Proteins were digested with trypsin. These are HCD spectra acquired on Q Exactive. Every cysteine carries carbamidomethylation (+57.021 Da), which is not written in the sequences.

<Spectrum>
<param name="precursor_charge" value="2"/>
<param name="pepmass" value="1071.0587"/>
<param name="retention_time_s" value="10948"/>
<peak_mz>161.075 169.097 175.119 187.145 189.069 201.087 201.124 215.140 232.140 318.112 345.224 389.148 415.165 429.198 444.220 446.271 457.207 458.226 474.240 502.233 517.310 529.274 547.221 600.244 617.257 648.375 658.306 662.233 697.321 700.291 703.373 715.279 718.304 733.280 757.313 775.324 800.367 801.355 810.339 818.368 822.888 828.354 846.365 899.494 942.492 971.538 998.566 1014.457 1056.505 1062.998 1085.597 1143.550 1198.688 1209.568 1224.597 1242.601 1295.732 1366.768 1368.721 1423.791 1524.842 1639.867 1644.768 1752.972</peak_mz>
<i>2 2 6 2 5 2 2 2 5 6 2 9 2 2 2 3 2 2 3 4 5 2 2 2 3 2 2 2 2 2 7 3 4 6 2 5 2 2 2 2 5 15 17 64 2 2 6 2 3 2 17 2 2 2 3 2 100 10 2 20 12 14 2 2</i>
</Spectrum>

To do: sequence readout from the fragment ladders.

The precursor is at m/z 1071.0587, its charge is 2+, and its neutral mass is 2140.103 Da.

Series: y; read from: C-terminus; start: water plus a proton (19.018):
y1 175.119: +156.101 = R
y2 232.140: +57.021 = G
y3 345.224: +113.084 = L/I
y4 446.271: +101.047 = T
y5 517.310: +71.039 = A
y? 703.373: +186.063 = perhaps W, or A + D, or E + G (order unknown)
y? 899.494: +196.121 = perhaps P + V (order unknown)
y? 998.566: +99.072 = V
y? 1085.597: +87.031 = S
y? 1198.688: +113.091 = L/I
y? 1295.732: +97.044 = P
y? 1366.768: +71.036 = A
y? 1423.791: +57.023 = G
y? 1524.842: +101.051 = T
y? 1639.867: +115.025 = D
Step from the final y ion to the whole peptide (MH+): 501.24 = an unresolved gap

b series, reading in from the N-terminus, initial value a proton (1.007):
b2 189.069: +188.062 = perhaps G + M, or S + T (order unknown)
b3 318.112: +129.043 = E
b5 502.233: +184.121 = perhaps A + L/I (order unknown)
b6 617.257: +115.024 = D
b7 718.304: +101.047 = T
b8 775.324: +57.020 = G
b9 846.365: +71.041 = A
b11 1056.505: +210.140 = perhaps L/I + P (order unknown)
b? 1242.601: +186.096 = perhaps W, or S + V (order unknown)

Together the steps give [gap 188.062]E[gap 184.121]DTGAPLSV[gap 196.121][gap 186.063]ATLGR, with each open stretch written as its mass. L stands for leucine or isoleucine, which have the same mass.

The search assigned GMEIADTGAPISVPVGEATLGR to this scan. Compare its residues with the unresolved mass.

GM weighs 188.062, for the gap of 188.062.
IA weighs 184.121, for the gap of 184.121.
PV weighs 196.121, for the gap of 196.121.
GE weighs 186.064, for the gap of 186.063.
Whole peptide: calculated 2140.083 Da, measured 2140.103.

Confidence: fairly confident, 85%
Marked peaks: 161.075 = a2, 169.097 = internal-AP, 175.119 = y1, 187.145 = internal-TL-CO, 189.069 = b2, 201.087 = internal-EA, 201.124 = internal-IS, 215.140 = internal-TL, 232.140 = y2, 318.112 = b3, 345.224 = y3, 429.198 = internal-EIAD, 446.271 = y4, 474.240 = a5, 502.233 = b5, 517.310 = y5, 617.257 = b6, 648.375 = y13++, 700.291 = b7-H2O, 703.373 = y7, 718.304 = b7, 757.313 = b8-H2O, 775.324 = b8, 818.368 = a9, 828.354 = b9-H2O, 846.365 = b9, 899.494 = y9, 998.566 = y10, 1056.505 = b11, 1085.597 = y11, 1198.688 = y12, 1224.597 = b13-H2O, 1242.601 = b13, 1295.732 = y13, 1366.768 = y14, 1423.791 = y15, 1524.842 = y16, 1639.867 = y17